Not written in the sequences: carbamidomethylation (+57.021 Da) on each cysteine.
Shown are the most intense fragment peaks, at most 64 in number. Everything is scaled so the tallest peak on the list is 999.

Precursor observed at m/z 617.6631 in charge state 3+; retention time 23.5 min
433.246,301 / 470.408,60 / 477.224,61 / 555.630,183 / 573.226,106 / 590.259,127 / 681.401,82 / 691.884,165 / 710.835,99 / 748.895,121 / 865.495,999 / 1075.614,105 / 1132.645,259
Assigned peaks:
y8 865.495
y8++ 433.246
y11 1132.645
y16+++ 555.630
y13++ 691.884
PANSYG internal 590.259
y14++ 748.895
y10 1075.614
y6 681.401
Putative peptide: VSPANSYGPIPSPRPSPK
Match probability: 0.90
PTMs: none; Molecular formula: C83H131N23O25; Monoisotopic mass: 1849.9686 Da; Share of listed intensity explained: 88%; Measured neutral mass: 1849.967 Da

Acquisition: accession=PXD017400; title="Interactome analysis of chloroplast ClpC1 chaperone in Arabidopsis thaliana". Sample from Arabidopsis thaliana. Recorded for this sample: material: rosette leaf, StrepTactin affinity eluate. The proteins were cleaved with trypsin. Run on Q Exactive.